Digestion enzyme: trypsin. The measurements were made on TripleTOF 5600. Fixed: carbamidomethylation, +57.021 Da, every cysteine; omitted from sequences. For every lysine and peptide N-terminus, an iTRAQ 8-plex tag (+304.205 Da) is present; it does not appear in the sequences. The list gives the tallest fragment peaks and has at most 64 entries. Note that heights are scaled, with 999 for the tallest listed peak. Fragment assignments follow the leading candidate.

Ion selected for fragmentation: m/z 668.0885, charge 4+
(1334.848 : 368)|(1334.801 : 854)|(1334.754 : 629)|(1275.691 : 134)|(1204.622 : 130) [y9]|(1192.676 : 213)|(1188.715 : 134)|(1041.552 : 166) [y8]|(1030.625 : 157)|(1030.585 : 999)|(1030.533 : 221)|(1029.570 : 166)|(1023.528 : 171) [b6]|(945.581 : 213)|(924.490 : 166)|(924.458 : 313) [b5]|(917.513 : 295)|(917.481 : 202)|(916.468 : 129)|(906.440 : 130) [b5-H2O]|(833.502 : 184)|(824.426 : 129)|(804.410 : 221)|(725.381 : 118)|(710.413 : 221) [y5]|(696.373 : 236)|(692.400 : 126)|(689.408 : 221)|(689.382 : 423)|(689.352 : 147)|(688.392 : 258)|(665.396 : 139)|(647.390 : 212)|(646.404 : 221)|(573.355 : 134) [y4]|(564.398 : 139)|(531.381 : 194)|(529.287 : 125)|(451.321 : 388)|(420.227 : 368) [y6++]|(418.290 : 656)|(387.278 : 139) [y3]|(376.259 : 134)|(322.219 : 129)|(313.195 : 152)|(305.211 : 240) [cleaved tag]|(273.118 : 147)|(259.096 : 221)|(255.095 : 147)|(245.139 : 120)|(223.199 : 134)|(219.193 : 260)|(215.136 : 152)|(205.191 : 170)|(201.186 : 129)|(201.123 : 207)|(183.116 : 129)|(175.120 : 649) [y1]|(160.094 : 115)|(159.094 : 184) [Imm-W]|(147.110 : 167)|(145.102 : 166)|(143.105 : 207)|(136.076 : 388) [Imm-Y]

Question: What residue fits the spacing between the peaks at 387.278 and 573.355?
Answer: Measured gap 186.077 versus residue mass 186.079: a match to tryptophan (W).

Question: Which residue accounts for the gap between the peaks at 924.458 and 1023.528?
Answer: Peak-to-peak difference 99.070; matches valine (V), residue mass 99.068.

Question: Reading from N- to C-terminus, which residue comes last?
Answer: It is arginine (R).

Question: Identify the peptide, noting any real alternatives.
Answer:
- DFELDVLEEAYTTEHWLVR (0.99)

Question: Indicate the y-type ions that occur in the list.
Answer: y1, y3, y4, y5, y6, y8 and y9.

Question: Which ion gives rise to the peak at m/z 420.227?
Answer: What appears at m/z 420.227 is y6++, namely the last 6 residues (EHWLVR), charge 2+.